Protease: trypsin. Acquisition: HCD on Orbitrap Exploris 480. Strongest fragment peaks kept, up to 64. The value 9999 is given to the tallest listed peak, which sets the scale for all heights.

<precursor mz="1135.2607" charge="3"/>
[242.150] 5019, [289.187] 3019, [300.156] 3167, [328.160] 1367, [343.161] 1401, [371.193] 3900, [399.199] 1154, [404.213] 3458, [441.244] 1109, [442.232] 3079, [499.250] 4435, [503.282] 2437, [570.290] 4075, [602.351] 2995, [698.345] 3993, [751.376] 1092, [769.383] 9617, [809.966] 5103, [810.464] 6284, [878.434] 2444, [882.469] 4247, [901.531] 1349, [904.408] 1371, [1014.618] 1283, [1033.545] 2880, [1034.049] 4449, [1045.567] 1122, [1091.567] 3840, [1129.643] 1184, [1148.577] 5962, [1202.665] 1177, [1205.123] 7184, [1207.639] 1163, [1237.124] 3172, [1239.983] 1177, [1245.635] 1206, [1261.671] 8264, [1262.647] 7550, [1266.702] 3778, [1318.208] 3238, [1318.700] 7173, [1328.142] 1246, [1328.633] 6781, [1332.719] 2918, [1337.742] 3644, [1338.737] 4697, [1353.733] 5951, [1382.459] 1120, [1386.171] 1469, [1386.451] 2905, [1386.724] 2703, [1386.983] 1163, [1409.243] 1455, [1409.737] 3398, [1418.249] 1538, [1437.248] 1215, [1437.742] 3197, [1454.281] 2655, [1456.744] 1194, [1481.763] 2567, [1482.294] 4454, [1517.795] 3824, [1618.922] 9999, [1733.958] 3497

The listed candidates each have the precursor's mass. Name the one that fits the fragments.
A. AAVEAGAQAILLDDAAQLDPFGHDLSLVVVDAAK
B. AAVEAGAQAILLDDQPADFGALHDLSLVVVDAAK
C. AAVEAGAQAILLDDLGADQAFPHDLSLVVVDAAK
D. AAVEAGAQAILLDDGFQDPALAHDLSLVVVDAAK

D, peptide AAVEAGAQAILLDDGFQDPALAHDLSLVVVDAAK. A count of matched b and y ions gives 24 for A, 23 for B, 23 for C and 27 for D.

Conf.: 0.99
Ions assigned:
mz,ion
289.19,y3
404.21,y4
503.28,y5
602.35,y6
901.53,y9
1014.62,y10
1129.64,y11
1266.70,y12
1337.74,y13
1618.92,y16
809.97,y16(2+)
1733.96,y17
1033.55,y20(2+)
1148.58,y22(2+)
1205.12,y23(2+)
1261.67,y24(2+)
1318.21,y25(2+)
1353.73,y26(2+)
1481.76,y29(2+)
242.15,b3
371.19,b4
442.23,b5
499.25,b6
570.29,b7
698.35,b8
769.38,b9
882.47,b10
1409.24,y27-NH3(2+)
751.38,b9-H2O
300.16,AVE internal
328.16,AGAQ internal
810.46,y16(2+) iso1
1034.05,y20(2+) iso1
1318.70,y25(2+) iso1
1338.74,y13 iso1
1409.74,y27-NH3(2+) iso1